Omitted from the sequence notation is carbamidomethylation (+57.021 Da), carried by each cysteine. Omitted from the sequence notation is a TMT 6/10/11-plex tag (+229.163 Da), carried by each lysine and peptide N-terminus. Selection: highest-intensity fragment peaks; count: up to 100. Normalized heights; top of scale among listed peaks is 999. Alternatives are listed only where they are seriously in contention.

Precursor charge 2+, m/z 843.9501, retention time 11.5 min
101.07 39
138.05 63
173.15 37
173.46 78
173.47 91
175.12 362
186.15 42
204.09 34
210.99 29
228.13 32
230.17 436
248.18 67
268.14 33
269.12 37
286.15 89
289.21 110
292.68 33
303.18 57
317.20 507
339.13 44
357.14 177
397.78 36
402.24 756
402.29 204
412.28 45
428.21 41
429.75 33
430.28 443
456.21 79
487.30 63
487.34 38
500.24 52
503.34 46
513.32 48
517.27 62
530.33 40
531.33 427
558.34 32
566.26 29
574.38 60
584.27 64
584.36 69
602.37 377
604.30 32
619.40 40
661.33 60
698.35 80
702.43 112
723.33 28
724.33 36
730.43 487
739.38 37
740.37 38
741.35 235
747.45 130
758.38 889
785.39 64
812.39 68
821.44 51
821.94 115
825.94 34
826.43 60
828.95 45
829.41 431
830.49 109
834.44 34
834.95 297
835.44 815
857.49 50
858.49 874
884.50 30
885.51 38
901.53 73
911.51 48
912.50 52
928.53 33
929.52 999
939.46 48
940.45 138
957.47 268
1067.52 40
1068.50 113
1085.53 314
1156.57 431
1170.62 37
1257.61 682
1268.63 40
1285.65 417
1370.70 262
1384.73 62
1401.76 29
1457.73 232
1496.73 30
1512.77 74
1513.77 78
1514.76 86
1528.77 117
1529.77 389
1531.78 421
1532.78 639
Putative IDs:
- SITAQQAPGSDVQR | confident
Modifications: only the fixed ones | Chemical formula: C67[13C]4H120N21[15N]O25 | Monoisotopic mass: 1685.8900 Da | Mass error: -2.6 ppm | Bonds covered: 13 of 13 | Protein: DDB1- and CUL4-associated factor 13 (CTHT_0005890, G0RY94) | Species: Chaetomium thermophilum | Precursor neutral mass: 1685.886 Da | Order taken from the database: none
Peak assignments: 101.07 imm Q | 175.12 y1 | 228.13 VQ internal | 230.17 whole tag | 286.15 y2-NH3 | 289.21 a1 | 303.18 y2 | 317.20 b1 | 357.14 PGSD internal | 402.24 y3 | 402.29 a2 | 412.28 b2-H2O | 430.28 b2 | 456.21 PGSDV internal | 500.24 y4-NH3 | 503.34 a3 | 513.32 b3-H2O | 517.27 y4 | 531.33 b3 | 574.38 a4 | 584.27 PGSDVQ internal | 584.36 b4-H2O | 602.37 b4 | 604.30 y5 | 661.33 y6 | 702.43 a5 | 730.43 b5 | 740.37 y7-H2O | 741.35 y7-NH3 | 758.38 y7 | 812.39 y8-NH3 | 829.41 y8 | 830.49 a6 | 834.95 precursor-H2O++ | 835.44 precursor-NH3++ | 858.49 b6 | 901.53 a7 | 911.51 b7-H2O | 912.50 b7-NH3 | 929.52 b7 | 939.46 y9-H2O | 940.45 y9-NH3 | 957.47 y9 | 1067.52 y10-H2O | 1068.50 y10-NH3 | 1085.53 y10 | 1156.57 y11 | 1170.62 b10 | 1257.61 y12 | 1268.63 b11-NH3 | 1285.65 b11 | 1370.70 y13 | 1384.73 b12

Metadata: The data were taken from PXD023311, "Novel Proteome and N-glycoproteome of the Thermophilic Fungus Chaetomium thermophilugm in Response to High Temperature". The sample is from Thermochaetoides thermophila. The sample: strain: CGMCC 3.17990; material: mycelium; medium: CCM medium; time: 3 days growth; temperature: 30, 50 and 55 °C mixed in one TMT set; fraction: 17. Enzyme used for proteolysis: trypsin. Acquisition details: instrument Q Exactive Plus, fragmentation HCD.